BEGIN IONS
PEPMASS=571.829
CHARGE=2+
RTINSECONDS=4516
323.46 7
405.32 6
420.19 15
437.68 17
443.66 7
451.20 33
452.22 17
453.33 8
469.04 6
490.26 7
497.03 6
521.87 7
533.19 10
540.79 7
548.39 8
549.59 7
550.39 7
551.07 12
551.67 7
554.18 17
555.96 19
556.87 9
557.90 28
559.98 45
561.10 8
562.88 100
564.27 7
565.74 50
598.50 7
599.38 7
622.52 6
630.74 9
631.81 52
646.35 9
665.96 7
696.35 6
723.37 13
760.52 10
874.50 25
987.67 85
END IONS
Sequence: (+304.21)-DLLNNIH, probability 99%
Mods: a TMTpro tag on the N-terminus | Formula: C44[13C]7H84N12[15N]2O15 | Monoisotopic mass: 1141.6416 Da | Explained intensity: 37% | Taxon: Mus musculus | Measured neutral mass: 1141.643 Da | Order not fixed by the main ion series: none
What each peak is: 420.19 (b1), 533.19 (b2), 562.88 (precursor-18^2), 646.35 (b3), 723.37 (y6), 760.52 (b4), 874.50 (b5), 987.67 (b6)

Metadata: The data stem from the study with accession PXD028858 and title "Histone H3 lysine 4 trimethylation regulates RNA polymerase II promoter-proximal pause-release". The material is from Mus musculus. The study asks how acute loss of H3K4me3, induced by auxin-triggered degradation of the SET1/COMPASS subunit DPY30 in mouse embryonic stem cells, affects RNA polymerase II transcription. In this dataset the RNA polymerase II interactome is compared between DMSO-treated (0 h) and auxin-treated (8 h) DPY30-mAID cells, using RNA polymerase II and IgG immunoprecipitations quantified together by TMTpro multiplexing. The protein sample was treated with trypsin for digestion. Instrument: Orbitrap Fusion Lumos (fragmentation by CID). Fragment masses are of low resolution, good to about 0.5 m/z.